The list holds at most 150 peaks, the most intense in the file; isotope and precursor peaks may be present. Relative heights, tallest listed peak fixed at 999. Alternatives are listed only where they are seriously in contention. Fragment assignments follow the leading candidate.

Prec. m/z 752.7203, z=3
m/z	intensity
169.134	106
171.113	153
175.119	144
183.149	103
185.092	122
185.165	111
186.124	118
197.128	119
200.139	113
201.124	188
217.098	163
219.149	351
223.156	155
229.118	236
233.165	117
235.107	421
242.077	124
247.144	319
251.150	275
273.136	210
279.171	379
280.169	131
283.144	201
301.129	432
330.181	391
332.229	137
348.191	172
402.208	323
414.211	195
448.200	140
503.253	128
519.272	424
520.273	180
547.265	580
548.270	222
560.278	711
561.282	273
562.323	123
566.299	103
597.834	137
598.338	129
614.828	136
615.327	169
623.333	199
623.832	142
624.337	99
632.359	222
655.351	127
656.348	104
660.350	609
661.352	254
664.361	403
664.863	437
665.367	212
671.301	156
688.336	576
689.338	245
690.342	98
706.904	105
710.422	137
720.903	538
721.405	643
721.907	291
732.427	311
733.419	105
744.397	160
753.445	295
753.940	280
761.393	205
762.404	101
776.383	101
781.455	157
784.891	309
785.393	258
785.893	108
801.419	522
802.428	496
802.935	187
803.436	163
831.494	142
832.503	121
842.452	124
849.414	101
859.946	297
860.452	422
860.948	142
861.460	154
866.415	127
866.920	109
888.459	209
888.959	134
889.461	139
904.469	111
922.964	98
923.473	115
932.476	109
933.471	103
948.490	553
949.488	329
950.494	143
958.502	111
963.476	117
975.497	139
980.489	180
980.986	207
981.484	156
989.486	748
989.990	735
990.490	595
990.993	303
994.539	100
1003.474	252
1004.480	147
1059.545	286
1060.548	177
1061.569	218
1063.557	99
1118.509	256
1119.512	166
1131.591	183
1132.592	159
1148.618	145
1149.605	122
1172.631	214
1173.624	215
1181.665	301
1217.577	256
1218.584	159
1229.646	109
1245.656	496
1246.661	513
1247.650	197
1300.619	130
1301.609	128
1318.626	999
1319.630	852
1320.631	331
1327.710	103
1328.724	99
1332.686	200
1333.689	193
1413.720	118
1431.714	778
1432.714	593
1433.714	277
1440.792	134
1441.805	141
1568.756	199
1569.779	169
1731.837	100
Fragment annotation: 279.171 is y2 | 247.144 is b2 | 547.265 is b4 | 660.350 is b5 | 761.393 is b6 | 975.497 is b8 | 1131.591 is b9 | 566.299 is b9 2+ | 614.828 is b10 2+ | 1327.710 is b11 | 664.361 is b11 2+ | 1440.792 is b12 | 720.903 is b12 2+ | 859.946 is b14 2+ | 888.459 is b15 2+ | 989.486 is b17 2+ | 842.452 is b7-H2O | 655.351 is b11-H2O 2+ | 922.964 is b16-H2O 2+ | 980.489 is b17-H2O 2+ | 219.149 is a2 | 519.272 is a4 | 414.211 is int YHL | 448.200 is int FYH | 561.282 is int FYHL | 520.273 is a4 isotope | 548.270 is b4 isotope | 615.327 is b10 2+ isotope | 661.352 is b5 isotope | 664.863 is b11 2+ isotope | 665.367 is b11 2+ 2nd isotope | 721.405 is b12 2+ isotope | 721.907 is b12 2+ 2nd isotope | 860.452 is b14 2+ isotope | 860.948 is b14 2+ 2nd isotope | 888.959 is b15 2+ isotope | 889.461 is b15 2+ 2nd isotope | 923.473 is b16-H2O 2+ isotope | 980.986 is b17-H2O 2+ isotope | 981.484 is b17-H2O 2+ 2nd isotope | 989.990 is b17 2+ isotope | 990.490 is b17 2+ 2nd isotope | 990.993 is b17 2+ 3rd isotope | 1132.592 is b9 isotope | 1328.724 is b11 isotope | 1441.805 is b12 isotope
Peptide: VFYHLTVDRPVIYDGSDFL
Confidence: 0.99
Not ruled out: none close
Mods: none | Molecular formula: C107H154N24O30 | Theoretical neutral mass: 2255.1263 Da | Explained intensity: 35% | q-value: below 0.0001 | Observed mass: 2255.139 Da | Stretches of unproven order: V1-F2, Y3-H4, V7-D8, Y13-D14, S16-D17, F18-L19

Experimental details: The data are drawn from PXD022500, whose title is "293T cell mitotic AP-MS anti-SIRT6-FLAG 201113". The origin of the sample is Homo sapiens. Sample details: strain: HEK293T; material: cells; treatment: paclitaxel (mitotic arrest); time: mitosis; medium: DMEM with 10% fetal bovine serum; extract: anti-FLAG immunoprecipitation, in-gel digest. The digest was prepared with trypsin. Spectra from Q Exactive HF, fragmentation method HCD.